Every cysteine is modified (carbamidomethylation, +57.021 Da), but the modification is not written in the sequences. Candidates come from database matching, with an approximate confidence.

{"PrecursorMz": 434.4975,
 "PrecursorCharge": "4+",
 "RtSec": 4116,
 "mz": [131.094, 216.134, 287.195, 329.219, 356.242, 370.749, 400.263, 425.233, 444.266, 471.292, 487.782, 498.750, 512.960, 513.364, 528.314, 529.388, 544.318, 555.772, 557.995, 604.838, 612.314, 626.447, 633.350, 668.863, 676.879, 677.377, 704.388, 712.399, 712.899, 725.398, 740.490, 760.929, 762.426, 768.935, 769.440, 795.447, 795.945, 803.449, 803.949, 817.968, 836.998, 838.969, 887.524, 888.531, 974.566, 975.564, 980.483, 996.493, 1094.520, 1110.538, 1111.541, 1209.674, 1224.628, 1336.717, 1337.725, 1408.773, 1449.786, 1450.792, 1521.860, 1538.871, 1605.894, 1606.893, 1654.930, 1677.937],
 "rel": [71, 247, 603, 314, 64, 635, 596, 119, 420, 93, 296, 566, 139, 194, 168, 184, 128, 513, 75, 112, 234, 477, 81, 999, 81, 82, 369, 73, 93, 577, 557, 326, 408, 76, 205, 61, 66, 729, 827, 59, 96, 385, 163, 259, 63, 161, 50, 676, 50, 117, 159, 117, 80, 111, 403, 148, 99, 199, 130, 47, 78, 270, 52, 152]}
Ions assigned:
z1: 131.094
c2: 216.134
z2: 287.195
c3: 329.219
z6(2+): 370.749
c9(2+): 425.233
z7(2+): 444.266
c5: 471.292
z8(2+): 487.782
c10(2+): 498.750
z4: 513.364
c6: 528.314
c11(2+): 555.772
z10(2+): 604.838
c12(2+): 612.314
z5: 626.447
z11(2+): 633.350
z13(2+): 704.388
c14(2+): 725.398
z6: 740.490
z14(2+): 760.929
c8: 762.426
c15(2+): 803.449
c15(2+)+i: 803.949
z7: 887.524
z7+H: 888.531
z8: 974.566
z8+H: 975.564
c10: 996.493
c11: 1110.538
c11+i: 1111.541
z10+H: 1209.674
z13+H: 1408.773
c14: 1449.786
z14+H: 1521.860
c15: 1605.894
Putative peptide: TPIAAGHPSM(ox)NLLLRK - 99%
Precursor mass error: -0.1 ppm
Share of listed intensity explained: 69%
Bonds covered: 11 of 15
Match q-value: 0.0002
Protein match: Isocitrate dehydrogenase [NAD] subunit alpha, mitochondrial (Idh3a, Q9D6R2)
Position in protein: 101-116
Protein's organism: Mus musculus
Neutral mass: 1733.961 Da

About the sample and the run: The sample originates from Mus musculus. Enzyme used for proteolysis: trypsin. These are ETD spectra acquired on LTQ Orbitrap Elite.